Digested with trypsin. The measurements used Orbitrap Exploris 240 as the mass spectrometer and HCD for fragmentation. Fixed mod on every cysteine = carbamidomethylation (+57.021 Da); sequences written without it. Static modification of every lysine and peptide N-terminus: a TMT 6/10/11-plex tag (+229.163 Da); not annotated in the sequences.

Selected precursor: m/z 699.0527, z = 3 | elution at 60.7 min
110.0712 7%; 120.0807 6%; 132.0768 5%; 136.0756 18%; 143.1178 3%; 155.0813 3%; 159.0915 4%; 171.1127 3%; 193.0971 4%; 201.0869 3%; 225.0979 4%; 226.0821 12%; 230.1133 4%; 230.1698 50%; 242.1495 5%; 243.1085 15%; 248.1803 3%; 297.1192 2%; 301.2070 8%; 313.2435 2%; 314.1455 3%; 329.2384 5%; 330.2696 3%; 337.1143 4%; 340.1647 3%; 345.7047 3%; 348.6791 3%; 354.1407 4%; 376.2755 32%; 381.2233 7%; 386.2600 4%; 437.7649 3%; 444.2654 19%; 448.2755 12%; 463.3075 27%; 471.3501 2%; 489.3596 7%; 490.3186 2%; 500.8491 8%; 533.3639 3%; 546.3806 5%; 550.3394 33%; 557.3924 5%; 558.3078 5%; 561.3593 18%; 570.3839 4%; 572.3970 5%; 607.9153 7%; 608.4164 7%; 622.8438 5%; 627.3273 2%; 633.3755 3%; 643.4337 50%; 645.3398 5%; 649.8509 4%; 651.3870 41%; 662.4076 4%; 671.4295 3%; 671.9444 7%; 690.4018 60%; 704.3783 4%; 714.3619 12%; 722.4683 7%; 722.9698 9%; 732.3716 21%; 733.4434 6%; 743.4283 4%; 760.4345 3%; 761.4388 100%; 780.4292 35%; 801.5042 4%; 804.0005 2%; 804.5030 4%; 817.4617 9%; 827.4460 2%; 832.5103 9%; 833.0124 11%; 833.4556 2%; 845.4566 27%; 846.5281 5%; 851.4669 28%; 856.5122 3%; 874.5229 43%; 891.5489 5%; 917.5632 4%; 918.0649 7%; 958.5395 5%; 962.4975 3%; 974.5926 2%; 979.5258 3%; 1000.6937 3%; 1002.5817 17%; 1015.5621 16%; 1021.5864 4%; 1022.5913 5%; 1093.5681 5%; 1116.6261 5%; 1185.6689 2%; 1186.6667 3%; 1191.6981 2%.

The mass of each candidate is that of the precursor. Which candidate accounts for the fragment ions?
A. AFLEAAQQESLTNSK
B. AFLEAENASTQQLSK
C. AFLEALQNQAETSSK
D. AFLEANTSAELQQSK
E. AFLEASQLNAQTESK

Option C. Matches among the b and y ions: 7 for A, 8 for B, 16 for C, 8 for D and 7 for E.

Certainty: confident, 99%
Peak assignments: immonium F (120.0807), internal EA (201.0869), tag ion (230.1698), internal LQ (242.1495), internal QN (243.1085), b1 (301.2070), internal NQA (314.1455), y1 (376.2755), b2 (448.2755), y2 (463.3075), a3 (533.3639), y3 (550.3394), b3 (561.3593), y4-H2O (633.3755), y4 (651.3870), a4 (662.4076), b4 (690.4018), a5 (733.4434), b5-H2O (743.4283), b5 (761.4388), y5 (780.4292), y6-H2O (833.4556), a6 (846.5281), y6 (851.4669), b6-H2O (856.5122), b6 (874.5229), y7-NH3 (962.4975), a7 (974.5926), y7 (979.5258), b7 (1002.5817), y8 (1093.5681), b8 (1116.6261)